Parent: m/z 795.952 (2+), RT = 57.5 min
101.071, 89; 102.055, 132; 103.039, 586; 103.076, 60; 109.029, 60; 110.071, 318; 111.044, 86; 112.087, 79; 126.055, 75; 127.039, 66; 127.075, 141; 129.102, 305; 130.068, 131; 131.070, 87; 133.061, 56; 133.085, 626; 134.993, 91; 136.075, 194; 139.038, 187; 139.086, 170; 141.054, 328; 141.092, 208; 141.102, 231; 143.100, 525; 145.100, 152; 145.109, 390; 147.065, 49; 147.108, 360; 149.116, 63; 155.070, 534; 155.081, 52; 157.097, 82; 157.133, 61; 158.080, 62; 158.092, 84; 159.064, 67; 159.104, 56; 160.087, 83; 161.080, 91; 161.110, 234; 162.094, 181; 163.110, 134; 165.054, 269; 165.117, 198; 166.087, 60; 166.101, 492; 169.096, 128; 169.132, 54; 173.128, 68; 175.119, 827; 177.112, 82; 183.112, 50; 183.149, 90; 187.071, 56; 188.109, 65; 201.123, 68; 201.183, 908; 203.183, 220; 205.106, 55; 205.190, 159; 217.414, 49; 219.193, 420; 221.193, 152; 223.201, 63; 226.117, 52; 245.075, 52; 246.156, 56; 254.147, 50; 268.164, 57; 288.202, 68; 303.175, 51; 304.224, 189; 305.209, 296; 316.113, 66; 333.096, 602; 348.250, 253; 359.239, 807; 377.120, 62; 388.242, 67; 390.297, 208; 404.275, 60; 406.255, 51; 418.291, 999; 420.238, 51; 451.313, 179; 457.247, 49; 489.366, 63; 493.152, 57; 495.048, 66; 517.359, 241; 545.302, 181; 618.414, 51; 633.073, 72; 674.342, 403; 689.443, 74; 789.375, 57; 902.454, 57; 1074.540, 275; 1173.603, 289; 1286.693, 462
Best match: [+304.2054]-LVTAIDEADLAR (prob. 99%)
Formula: C62[13C]7H119N18[15N]O23; Calculated mass: 1589.8931 Da; Explained intensity: 27%; Source protein: Eukaryotic translation initiation factor 2 subunit 1 (eIF2alpha, P41374); Taxon: Drosophila melanogaster; Observed mass: 1589.889 Da
Fragment assignments: b1 (418.291); y1 (175.119); y3 (359.239); y6 (674.342); y11 (1173.603); y10 (1074.540); b2 (517.359); a1 (390.297); y5 (545.302); E immonium (102.055); y1-17 (158.092); R-17 immonium (112.087); b4 (689.443); DEA internal (316.113); a2 (489.366); y7 (789.375); y8 (902.454); y2 (246.156); b3 (618.414); y4-17 (457.247)

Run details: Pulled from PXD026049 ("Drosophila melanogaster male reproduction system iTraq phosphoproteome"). organism=Drosophila melanogaster. The study asks how Wolbachia (wMel) infection changes the phosphoproteome of the male reproductive system of Drosophila melanogaster, in relation to spermatogenesis. Male reproductive systems from Wolbachia-infected flies and uninfected (Wolbachia-free) flies were compared in three biological replicates each using iTRAQ labelling and phosphopeptide enrichment. Conditions of this sample: material: male reproductive system (testis, accessory gland, ejaculatory duct, ejaculatory bulb); extract: TiO2 phosphopeptide enrichment; mixed conditions: Wolbachia wMel-infected and uninfected males, 3 replicates each. The protease used was trypsin. Run on Q Exactive HF, fragmented with HCD.